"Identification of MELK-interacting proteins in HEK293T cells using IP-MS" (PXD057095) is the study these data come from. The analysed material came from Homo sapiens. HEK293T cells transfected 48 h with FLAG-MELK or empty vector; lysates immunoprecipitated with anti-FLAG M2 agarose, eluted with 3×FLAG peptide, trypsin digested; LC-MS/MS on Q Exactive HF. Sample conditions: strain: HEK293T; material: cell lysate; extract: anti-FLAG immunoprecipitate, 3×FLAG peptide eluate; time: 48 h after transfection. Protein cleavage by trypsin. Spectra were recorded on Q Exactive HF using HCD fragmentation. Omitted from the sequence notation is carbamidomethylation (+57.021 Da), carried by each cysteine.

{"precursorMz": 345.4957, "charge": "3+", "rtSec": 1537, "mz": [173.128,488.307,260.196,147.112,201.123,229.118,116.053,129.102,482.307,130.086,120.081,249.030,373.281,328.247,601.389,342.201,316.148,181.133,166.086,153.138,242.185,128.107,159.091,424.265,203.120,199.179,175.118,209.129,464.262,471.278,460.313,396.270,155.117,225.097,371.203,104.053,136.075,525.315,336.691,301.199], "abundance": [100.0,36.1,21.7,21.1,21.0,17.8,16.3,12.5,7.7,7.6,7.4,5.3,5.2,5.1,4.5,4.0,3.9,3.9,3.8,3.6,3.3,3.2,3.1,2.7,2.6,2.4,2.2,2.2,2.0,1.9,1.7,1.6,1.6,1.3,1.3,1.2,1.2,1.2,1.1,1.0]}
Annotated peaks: {"y1 +K": 147.11, "y3 +SH": 371.20, "y1-H2O": 129.10, "y1-NH3": 130.09, "imm. F": 120.08}
Possible sequences:
* NECFLSHK - 85%
* something else - 15%
Mods: only the fixed ones
Calculated monoisotopic mass: 1033.4651 Da
Intensity explained: 14%
Bonds covered: 2 of 7
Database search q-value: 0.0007
Protein: Albumin (ALB, P02769)
Position in protein: 123-130